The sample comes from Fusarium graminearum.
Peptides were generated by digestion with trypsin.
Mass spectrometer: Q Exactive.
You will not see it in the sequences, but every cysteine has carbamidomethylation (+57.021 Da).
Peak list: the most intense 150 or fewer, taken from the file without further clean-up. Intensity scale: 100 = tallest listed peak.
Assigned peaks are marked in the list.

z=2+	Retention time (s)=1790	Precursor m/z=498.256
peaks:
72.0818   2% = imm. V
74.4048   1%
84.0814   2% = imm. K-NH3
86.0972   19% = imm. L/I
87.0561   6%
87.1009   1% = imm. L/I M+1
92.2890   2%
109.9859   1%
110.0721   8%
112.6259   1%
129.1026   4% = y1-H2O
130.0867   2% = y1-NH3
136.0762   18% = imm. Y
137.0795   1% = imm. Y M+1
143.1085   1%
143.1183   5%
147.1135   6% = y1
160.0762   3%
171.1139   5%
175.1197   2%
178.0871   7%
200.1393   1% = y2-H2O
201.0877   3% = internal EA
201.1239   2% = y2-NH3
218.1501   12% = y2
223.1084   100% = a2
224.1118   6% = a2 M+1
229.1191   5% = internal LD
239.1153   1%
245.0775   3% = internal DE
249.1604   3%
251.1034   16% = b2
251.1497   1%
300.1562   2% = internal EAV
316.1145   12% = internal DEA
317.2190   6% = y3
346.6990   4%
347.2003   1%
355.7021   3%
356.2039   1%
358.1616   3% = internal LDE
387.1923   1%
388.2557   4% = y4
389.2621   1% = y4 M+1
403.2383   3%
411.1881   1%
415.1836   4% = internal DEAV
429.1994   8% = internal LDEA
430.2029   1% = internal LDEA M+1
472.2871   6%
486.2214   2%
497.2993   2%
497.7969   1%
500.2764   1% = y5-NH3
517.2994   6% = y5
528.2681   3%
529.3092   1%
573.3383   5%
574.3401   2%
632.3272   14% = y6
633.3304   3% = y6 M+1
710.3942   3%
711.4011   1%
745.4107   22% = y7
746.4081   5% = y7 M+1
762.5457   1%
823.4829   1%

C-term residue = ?
Lysine (K).

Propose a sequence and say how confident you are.
SYLDEAVAK (99%)
Likely co-fragmented peptide: GILHTPISR (2+, m/z 497.30): b2 171.1139, y1 175.1197, y4 472.2871, y5 573.3383, y6 710.3942, y7 823.4829